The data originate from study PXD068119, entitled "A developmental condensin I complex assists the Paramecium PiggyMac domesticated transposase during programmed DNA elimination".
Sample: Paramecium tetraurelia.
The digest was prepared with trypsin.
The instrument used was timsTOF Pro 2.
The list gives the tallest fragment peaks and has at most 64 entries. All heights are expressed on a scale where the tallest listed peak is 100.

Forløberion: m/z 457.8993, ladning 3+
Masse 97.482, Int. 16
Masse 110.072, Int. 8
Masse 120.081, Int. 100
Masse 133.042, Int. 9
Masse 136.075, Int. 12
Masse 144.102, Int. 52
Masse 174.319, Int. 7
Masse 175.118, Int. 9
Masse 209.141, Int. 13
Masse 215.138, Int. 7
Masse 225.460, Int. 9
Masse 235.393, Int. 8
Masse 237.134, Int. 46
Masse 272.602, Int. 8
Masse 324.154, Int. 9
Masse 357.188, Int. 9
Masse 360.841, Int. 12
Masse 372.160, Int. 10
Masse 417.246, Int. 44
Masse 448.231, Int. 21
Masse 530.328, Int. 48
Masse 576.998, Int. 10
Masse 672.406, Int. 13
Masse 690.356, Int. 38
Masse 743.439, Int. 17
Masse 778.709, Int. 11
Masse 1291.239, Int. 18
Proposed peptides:
- HVPNFSC[Carbamidomethyl]LIER: secure
Formula: C60H94N18O17S
Theoretical neutral mass: 1370.6765 Da
Intensity explained: 60%
Backbone bonds with an ion: 6 of 10
Labelled peaks:
Masse 97.482, Int. 16 (none)
Masse 110.072, Int. 8 (H immonium)
Masse 120.081, Int. 100 (F immonium)
Masse 133.042, Int. 9 (C(cam) immonium)
Masse 136.075, Int. 12 (none)
Masse 144.102, Int. 52 (none)
Masse 174.319, Int. 7 (none)
Masse 175.118, Int. 9 (y1)
Masse 209.141, Int. 13 (a2)
Masse 215.138, Int. 7 (none)
Masse 225.460, Int. 9 (none)
Masse 235.393, Int. 8 (none)
Masse 237.134, Int. 46 (b2)
Masse 272.602, Int. 8 (none)
Masse 324.154, Int. 9 (none)
Masse 357.188, Int. 9 (none)
Masse 360.841, Int. 12 (none)
Masse 372.160, Int. 10 (none)
Masse 417.246, Int. 44 (y3)
Masse 448.231, Int. 21 (b4)
Masse 530.328, Int. 48 (y4)
Masse 576.998, Int. 10 (none)
Masse 672.406, Int. 13 (none)
Masse 690.356, Int. 38 (y5)
Masse 743.439, Int. 17 (none)
Masse 778.709, Int. 11 (none)
Masse 1291.239, Int. 18 (none)